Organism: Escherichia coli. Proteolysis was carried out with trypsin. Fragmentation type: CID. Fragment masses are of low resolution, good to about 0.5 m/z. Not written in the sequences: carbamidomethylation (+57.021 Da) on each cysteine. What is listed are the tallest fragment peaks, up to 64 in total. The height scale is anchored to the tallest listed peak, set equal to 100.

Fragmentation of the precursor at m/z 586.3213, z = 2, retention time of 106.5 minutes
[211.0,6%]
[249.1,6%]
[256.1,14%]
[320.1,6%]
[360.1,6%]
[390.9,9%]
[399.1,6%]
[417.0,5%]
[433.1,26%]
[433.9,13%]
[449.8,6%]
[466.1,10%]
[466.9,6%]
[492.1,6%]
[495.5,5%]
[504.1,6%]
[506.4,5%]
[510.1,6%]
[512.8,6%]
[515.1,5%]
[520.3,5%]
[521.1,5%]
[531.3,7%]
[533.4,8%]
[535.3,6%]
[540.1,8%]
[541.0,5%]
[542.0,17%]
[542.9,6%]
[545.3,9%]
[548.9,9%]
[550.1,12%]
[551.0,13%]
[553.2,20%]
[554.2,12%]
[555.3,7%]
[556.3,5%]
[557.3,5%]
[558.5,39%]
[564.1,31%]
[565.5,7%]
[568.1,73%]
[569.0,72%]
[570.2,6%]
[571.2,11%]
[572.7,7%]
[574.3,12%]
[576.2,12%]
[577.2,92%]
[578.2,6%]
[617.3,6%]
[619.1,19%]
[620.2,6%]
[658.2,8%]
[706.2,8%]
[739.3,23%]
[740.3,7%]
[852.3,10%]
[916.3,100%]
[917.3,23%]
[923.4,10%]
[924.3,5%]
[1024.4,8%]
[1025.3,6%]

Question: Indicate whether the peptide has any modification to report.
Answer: No modification to report.

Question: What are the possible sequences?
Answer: AAIPLSWLATE (0.99)

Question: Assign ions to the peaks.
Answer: {"y8": 916.3, "prec-H2O(2+)": 577.2, "y4": 433.1, "y8 M+1": 917.3, "b7": 739.3, "b6": 553.2, "y5": 619.1, "b3": 256.1, "b8": 852.3, "b5": 466.1, "b9": 923.4, "b10": 1024.4, "y6": 706.2, "b7 M+1": 740.3, "y2": 249.1, "b6-H2O": 535.3, "y3": 320.1, "b10 M+1": 1025.3, "y5 M+1": 620.2, "b9 M+1": 924.3}

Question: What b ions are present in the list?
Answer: b3, b5, b6, b7, b8, b9 and b10.

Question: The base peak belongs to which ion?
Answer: m/z 916.3: y8, the last 8 residues (PLSWLATE), charge 1+.

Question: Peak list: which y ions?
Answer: y2, y3, y4, y5, y6 and y8.

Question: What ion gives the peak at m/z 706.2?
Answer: The signal at m/z 706.2 corresponds to y6, namely the last 6 residues (SWLATE), charge 1+.